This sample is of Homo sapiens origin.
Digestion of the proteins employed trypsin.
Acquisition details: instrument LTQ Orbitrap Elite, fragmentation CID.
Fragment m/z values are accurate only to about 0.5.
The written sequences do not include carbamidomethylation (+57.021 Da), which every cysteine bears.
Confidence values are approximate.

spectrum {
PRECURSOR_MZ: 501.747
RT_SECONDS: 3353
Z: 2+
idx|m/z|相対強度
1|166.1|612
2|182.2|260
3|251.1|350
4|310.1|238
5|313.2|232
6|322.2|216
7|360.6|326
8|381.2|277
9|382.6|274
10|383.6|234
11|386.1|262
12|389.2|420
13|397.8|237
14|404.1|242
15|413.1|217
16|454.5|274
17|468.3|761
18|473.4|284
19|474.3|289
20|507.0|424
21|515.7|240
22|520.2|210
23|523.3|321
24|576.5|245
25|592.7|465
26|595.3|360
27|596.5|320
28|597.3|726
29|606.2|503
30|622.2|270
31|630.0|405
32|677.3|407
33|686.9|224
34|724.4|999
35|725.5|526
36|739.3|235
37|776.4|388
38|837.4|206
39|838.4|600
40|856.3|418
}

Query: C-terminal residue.
K = lysine.

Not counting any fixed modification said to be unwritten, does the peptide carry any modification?
Yes, this peptide carries formylation on the N-terminus.

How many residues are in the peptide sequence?
Its length is 8 residues.

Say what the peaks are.
y3 +FSK 381.2, y5 +DV 595.3, y6 +E 724.4, y7 +L 837.4, b1 +[Formyl]-H 166.1, b4 +LED 523.3, b5 +V 622.2, b7 +FS 856.3, a2 251.1, y6 iso1 725.5

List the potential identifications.
[Formyl]-HLEDVFSK
Est. probability: 85%

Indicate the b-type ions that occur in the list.
b1, b4, b5 and b7.

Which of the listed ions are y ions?
y3, y5, y6 and y7.

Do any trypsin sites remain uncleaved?
Missed sites: 0.

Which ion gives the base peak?
The peak at m/z 724.4 is y6: the last 6 residues (EDVFSK), charge 1+.